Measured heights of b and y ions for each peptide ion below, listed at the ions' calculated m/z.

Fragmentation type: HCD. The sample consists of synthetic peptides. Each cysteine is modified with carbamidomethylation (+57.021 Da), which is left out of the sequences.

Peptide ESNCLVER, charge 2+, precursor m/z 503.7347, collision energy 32
'175.119': 33 (y1) | '217.082': 5 (b2) | '304.162': 64 (y2) | '331.125': 3 (b3) | '338.676': 6 (y5^2) |
'395.697': 3 (y6^2) | '403.230': 100 (y3) | '516.314': 60 (y4) | '676.345': 40 (y5) | '790.388': 26 (y6) |
'877.420': 8 (y7)

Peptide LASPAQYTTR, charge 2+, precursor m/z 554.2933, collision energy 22
'185.128': 22 (b2) | '272.160': 20 (b3) | '377.214': 3 (y3) | '418.717': 58 (y7^2) | '440.250': 1 (b5) |
'462.233': 100 (y8^2) | '497.751': 3 (y9^2) | '540.278': 6 (y4) | '568.309': 2 (b6) | '668.336': 7 (y5) |
'739.373': 4 (y6) | '836.426': 30 (y7) | '923.458': 21 (y8) | '994.495': 4 (y9)

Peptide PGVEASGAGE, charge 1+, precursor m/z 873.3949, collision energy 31
'155.081': 27 (b2) | '254.150': 58 (b3) | '383.193': 100 (b4) | '454.230': 62 (b5) | '491.210': 12 (y6) |
'541.262': 30 (b6) | '598.283': 21 (b7) | '620.252': 13 (y7) | '669.320': 43 (b8) | '726.342': 13 (b9)

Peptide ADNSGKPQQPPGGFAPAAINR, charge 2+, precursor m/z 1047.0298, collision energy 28
'175.119': 4 (y1) | '388.146': 11 (b4) | '445.168': 11 (b5) | '473.283': 4 (y4) | '573.263': 9 (b6) |
'584.317': 4 (y12^2) | '641.373': 16 (y6) | '760.902': 9 (y15^2) | '798.374': 4 (b8) | '824.950': 5 (y16^2) |
'853.460': 4 (y17^2) | '896.976': 4 (y18^2) | '926.433': 29 (b9) | '953.998': 24 (y19^2) | '1070.574': 9 (y11) |
'1167.627': 100 (y12) | '1295.686': 9 (y13) | '1452.687': 5 (b15) | '1520.797': 91 (y15)

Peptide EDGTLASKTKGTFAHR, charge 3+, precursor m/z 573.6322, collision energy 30
'175.119': 19 (y1) | '245.077': 12 (b2) | '265.645': 2 (y4^2) | '302.098': 4 (b3) | '312.178': 6 (y2) |
'316.169': 2 (y5^2) | '344.680': 6 (y6^2) | '383.215': 13 (y3) | '403.146': 5 (b4) | '408.727': 7 (y7^2) |
'459.251': 9 (y8^2) | '523.299': 13 (y9^2) | '530.283': 16 (y4) | '566.815': 54 (y10^2) | '602.333': 100 (y11^2) |
'631.331': 9 (y5) | '658.875': 52 (y12^2) | '688.353': 42 (y6) | '709.399': 9 (y13^2) | '737.910': 36 (y14^2) |
'795.423': 12 (y15^2) | '816.448': 11 (y7) | '917.495': 14 (y8) | '1045.590': 1 (y9) | '1132.622': 2 (y10)

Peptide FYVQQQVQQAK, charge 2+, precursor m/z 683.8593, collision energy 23
'147.113': 14 (y1) | '218.150': 18 (y2) | '311.139': 100 (b2) | '346.208': 21 (y3) | '410.207': 30 (b3) |
'415.230': 3 (y7^2) | '474.267': 35 (y4) | '479.259': 18 (y8^2) | '528.793': 51 (y9^2) | '538.266': 13 (b4) |
'573.336': 23 (y5) | '610.325': 12 (y10^2) | '666.325': 14 (b5) | '701.394': 33 (y6) | '794.383': 10 (b6) |
'829.453': 47 (y7) | '893.452': 10 (b7) | '957.511': 55 (y8) | '1021.510': 7 (b8) | '1056.580': 43 (y9) |
'1149.569': 5 (b9) | '1219.643': 2 (y10) | '1220.606': 5 (b10)